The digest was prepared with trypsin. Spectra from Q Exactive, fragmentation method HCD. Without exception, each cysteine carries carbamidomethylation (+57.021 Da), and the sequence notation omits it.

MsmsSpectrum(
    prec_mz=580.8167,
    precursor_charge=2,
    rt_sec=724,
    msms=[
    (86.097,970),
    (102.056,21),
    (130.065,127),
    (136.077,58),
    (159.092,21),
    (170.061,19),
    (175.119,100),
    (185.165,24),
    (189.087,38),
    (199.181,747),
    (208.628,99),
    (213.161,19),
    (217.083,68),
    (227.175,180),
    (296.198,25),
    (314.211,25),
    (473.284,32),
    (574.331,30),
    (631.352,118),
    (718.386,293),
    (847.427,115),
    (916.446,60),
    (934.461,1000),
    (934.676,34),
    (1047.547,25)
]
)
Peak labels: 175.119 [y1 +R], 473.284 [y5], 574.331 [y6 +T], 631.352 [y7 +G], 718.386 [y8 +S], 847.427 [y9 +E], 934.461 [y10 +S], 1047.547 [y11 +I], 227.175 [b2 +II], 314.211 [b3 +S], 916.446 [y10-H2O], 296.198 [b3-H2O], 199.181 [a2], 189.087 [int. SE-CO], 217.083 [int. SE], 86.097 [Imm-L/I], 102.056 [Imm-E]
Putative peptide: IISESGTAAGVR
Certainty: very high, 99%
Elemental formula: C48H85N15O18
Calculated mass: 1159.6197 Da
Share of listed intensity explained: 91%
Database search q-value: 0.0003
Order taken from the database: A8-V11